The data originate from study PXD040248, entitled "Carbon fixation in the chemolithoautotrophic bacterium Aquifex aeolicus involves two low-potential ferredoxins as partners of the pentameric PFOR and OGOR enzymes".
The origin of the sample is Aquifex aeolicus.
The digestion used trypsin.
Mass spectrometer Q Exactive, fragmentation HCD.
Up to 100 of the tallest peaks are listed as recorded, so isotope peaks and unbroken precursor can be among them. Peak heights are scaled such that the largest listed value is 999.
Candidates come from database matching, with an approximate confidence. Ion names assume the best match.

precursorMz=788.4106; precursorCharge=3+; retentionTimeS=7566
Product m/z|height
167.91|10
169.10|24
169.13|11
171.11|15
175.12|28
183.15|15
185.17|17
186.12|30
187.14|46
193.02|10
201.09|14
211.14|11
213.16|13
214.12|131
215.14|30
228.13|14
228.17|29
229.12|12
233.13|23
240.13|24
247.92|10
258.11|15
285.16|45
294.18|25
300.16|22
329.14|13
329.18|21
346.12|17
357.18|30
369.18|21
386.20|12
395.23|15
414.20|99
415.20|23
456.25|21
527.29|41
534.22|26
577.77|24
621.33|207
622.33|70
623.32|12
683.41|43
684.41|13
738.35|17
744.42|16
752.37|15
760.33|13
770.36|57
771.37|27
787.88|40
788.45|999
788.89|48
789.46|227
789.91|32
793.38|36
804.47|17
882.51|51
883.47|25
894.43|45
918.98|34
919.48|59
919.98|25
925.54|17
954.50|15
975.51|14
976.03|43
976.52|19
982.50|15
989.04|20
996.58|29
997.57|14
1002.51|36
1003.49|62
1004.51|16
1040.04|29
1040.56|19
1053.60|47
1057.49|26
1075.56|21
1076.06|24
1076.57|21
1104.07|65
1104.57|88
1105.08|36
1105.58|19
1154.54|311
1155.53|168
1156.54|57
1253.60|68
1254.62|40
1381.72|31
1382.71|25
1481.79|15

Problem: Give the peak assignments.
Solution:
- 171.11: internal LG
- 185.17: internal IV-CO
- 186.12: a2
- 201.09: internal AE
- 213.16: internal IV
- 214.12: b2
- 228.17: internal VK
- 229.12: internal DI
- 258.11: internal GAE
- 285.16: b3
- 294.18: y2
- 300.16: internal ELG
- 357.18: internal LGAD
- 386.20: a4
- 395.23: y3
- 414.20: b4
- 415.20: b4 isotope
- 527.29: b5
- 534.22: internal PYTGD
- 577.77: y10++
- 621.33: y5
- 622.33: y5 isotope
- 752.37: b8-H2O
- 770.36: b8
- 771.37: b8 isotope
- 793.38: y7
- 883.47: b9
- 894.43: y8
- 918.98: y17++
- 919.48: y17++ isotope
- 919.98: y17++ 2nd isotope
- 975.51: y18++
- 982.50: b10
- 1040.04: y19++
- 1057.49: y9
- 1075.56: y20++
- 1076.06: y20++ isotope
- 1104.07: y21++
- 1104.57: y21++ isotope
- 1105.08: y21++ 2nd isotope
- 1105.58: y21++ 3rd isotope
- 1154.54: y10
- 1155.53: y10 isotope
- 1156.54: y10 2nd isotope
- 1253.60: y11
- 1381.72: y12
- 1382.71: y12 isotope

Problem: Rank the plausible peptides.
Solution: [Carbamidomethyl]-VGAELGADIVKVPYTGDPETFK - 90%

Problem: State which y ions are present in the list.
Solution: y2, y3, y5, y7, y8, y9, y10, y11, y12, y17, y18, y19, y20 and y21.